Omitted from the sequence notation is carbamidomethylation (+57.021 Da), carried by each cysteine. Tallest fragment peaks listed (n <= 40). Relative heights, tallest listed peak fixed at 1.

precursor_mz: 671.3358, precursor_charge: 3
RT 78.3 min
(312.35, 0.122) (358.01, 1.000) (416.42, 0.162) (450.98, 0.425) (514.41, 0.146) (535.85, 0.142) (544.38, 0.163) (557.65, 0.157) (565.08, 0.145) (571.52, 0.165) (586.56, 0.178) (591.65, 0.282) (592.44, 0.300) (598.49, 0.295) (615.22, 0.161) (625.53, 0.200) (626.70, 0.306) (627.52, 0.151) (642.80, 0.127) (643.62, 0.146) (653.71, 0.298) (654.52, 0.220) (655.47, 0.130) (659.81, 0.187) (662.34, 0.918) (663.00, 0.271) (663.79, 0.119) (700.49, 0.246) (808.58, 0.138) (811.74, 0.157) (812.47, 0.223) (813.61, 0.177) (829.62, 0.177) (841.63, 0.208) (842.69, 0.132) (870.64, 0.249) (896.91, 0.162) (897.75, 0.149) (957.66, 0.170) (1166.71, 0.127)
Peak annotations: none
Possible sequences: no peptide assigned
Precursor neutral mass: 2010.986 Da

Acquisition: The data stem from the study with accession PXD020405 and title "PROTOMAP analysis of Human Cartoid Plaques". Sample species: Homo sapiens. Sample details: material: carotid atherosclerotic plaque tissue; clinical group: carotid atherosclerosis; method: SDS-PAGE in-gel tryptic digest, label-free LC-MS/MS; fraction: gel band 1. Digestion was done with trypsin. Method used for fragmentation: CID. Fragments were measured at unit resolution, so match them within 0.5 m/z.